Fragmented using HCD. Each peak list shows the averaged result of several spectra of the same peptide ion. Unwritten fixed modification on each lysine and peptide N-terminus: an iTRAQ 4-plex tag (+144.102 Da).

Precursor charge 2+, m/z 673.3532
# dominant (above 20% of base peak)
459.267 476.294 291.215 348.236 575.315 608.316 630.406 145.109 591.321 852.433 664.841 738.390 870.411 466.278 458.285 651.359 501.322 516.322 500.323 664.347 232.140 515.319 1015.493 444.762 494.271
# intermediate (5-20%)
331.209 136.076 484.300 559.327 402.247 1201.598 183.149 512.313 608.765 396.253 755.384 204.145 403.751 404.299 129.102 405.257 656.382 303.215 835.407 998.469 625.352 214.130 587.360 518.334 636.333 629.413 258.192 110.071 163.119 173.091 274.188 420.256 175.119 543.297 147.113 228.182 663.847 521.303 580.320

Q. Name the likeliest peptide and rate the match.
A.
1) SVYNFDQGK [0.99]

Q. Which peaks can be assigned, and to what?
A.
136.076: Y immonium
145.109: whole tag
204.145: a1
232.140: b1
274.188: y1-NH3
291.215: y1
303.215: a2
331.209: b2
348.236: y2
458.285: y3-H2O
459.267: y3-NH3
466.278: a3
476.294: y3
494.271: b3
580.320: a4
591.321: y4
608.316: b4
664.347: precursor-H2O++
664.841: precursor-NH3++
738.390: y5
755.384: b5
835.407: y6-NH3
852.433: y6
870.411: b6
998.469: b7
1015.493: y7

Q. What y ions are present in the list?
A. y1, y2, y3, y4, y5, y6 and y7.

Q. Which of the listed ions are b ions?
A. b1, b2, b3, b4, b5, b6 and b7.